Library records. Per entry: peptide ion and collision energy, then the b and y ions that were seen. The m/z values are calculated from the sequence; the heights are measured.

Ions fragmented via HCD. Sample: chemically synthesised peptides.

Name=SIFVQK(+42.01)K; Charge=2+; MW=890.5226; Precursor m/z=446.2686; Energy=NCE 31
# mass/charge rel_int label
147.113 70 y1
201.123 310 b2
317.218 370 y2
346.211 50 y5 2+
348.192 60 b3
445.277 290 y3
544.345 350 y4
691.414 1000 y5

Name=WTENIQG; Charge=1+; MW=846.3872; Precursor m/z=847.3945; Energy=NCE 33
# mass/charge rel_int label
204.098 570 y2
288.134 670 b2
317.182 160 y3
417.177 250 b3
531.220 1000 b4
644.304 870 b5
772.362 90 b6

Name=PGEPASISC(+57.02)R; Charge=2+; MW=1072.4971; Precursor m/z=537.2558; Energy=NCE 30
# mass/charge rel_int label
155.081 240 b2
175.119 80 y1
284.124 590 b3
311.652 10 y5 2+
335.150 10 y2
381.177 30 b4
395.697 260 y7 2+
422.182 120 y3
452.214 10 b5
535.266 70 y4
622.298 130 y5
693.335 100 y6
790.388 1000 y7
919.430 80 y8
976.452 220 y9

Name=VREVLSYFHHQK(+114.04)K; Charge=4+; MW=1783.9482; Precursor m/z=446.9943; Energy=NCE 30
# mass/charge rel_int label
147.113 70 y1
193.113 20 b3 2+
242.648 30 b4 2+
256.177 40 b2
299.190 10 b5 2+
327.688 60 y4 2+
342.706 20 b6 2+
367.858 10 y7 3+
385.219 390 b3
389.251 120 y2
396.217 230 y5 2+
396.868 20 y8 3+
469.751 300 y6 2+
484.288 1000 b4
517.309 90 y3
551.283 250 y7 2+
562.634 20 y12 3+
566.301 120 b9 2+
594.799 910 y8 2+
597.372 180 b5
651.341 90 y9 2+
654.368 280 y4
684.404 60 b6
791.427 120 y5
847.467 20 b7
938.495 80 y6

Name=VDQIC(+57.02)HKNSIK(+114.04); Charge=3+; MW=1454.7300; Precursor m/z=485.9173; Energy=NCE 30
# mass/charge rel_int label
215.103 610 b2
261.156 640 y1
343.161 440 b3
374.240 70 y2
420.738 70 y6 2+
456.245 50 b4
500.753 140 y7 2+
541.756 170 b9 2+
557.295 200 y8 2+
598.298 230 b10 2+
621.325 200 y9 2+
678.838 1000 y10 2+
703.410 70 y5
753.335 50 b6
840.469 120 y6
881.430 70 b7
1000.499 150 y7
1082.505 40 b9
1113.583 70 y8

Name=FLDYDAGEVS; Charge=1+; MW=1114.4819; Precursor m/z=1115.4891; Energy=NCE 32
# mass/charge rel_int label
106.050 20 y1
205.118 60 y2
261.160 450 b2
376.187 1000 b3
539.250 40 b4
654.277 140 b5
725.314 40 b6
782.336 80 b7
911.378 60 b8